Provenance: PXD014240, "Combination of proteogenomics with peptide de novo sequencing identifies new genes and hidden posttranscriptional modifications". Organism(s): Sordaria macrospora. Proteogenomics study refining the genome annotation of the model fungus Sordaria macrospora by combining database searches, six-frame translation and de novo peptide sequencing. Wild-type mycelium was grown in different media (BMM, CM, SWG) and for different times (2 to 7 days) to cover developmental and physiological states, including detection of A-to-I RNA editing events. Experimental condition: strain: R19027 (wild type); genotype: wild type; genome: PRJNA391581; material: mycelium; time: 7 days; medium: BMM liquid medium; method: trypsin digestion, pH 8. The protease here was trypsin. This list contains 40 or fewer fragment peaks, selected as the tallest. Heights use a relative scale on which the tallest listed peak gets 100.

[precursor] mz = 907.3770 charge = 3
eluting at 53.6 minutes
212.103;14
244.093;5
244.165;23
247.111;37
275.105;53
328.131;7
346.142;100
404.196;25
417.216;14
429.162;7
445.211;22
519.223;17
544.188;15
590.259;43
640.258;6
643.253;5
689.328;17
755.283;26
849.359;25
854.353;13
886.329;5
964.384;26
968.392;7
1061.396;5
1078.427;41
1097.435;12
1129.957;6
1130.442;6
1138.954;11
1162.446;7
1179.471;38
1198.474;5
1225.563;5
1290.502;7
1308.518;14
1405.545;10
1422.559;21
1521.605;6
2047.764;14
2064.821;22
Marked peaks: none
Likeliest peptide: no reliable match